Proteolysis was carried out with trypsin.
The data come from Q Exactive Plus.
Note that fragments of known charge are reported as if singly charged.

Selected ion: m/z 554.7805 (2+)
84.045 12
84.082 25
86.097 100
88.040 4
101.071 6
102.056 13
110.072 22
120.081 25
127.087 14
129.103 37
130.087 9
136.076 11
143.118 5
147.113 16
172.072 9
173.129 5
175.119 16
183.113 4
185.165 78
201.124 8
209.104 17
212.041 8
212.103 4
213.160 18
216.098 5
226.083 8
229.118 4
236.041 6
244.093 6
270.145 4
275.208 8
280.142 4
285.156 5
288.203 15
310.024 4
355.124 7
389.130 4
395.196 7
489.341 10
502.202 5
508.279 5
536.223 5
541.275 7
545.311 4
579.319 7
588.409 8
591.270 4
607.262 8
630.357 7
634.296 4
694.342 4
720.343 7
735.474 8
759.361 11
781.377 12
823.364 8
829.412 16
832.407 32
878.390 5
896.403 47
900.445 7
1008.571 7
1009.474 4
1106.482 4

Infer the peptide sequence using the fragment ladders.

The precursor sits at m/z 554.7805 with charge 2+, so the neutral mass is 1107.546 Da.

We read the y series from the C-terminus, starting from water plus a proton (19.018):
y1 147.113: +128.095 = K
y3 395.196: +248.083 = a gap (could be M(+15.99) + T, in either order)
y4 508.279: +113.083 = L/I
y5 579.319: +71.040 = A
y6 694.342: +115.023 = D
y7 781.377: +87.035 = S
y8 896.403: +115.026 = D
From the last y ion up to MH+: 212.15 = a gap (could be L/I + V, in either order)

So far the sequence reads [gap 212.15]DSDAL[gap 248.083]K, with masses in place of the unread parts. Mass does not tell L from I, so L stands for either.

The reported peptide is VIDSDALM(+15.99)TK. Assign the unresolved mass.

Gap 212.15 -> VI (212.152)
Gap 248.083 -> M(+15.99)T (248.083)
Calculated mass 1107.548 Da; observed 1107.546 Da.

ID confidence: very high, 99%
Peaks accounted for: 86.097 imm(L/I), 185.165 a2, 896.403 y8, 129.103 y1-H2O, 832.407 y8-CH4SO, 84.082 imm(K-NH3), 213.160 b2, 147.113 y1, 781.377 y7, 130.087 y1-NH3, 395.196 y3, 579.319 y5, 878.390 y8-H2O, 508.279 y4, 88.040 imm(D), 389.130 internal DSDA, 694.342 y6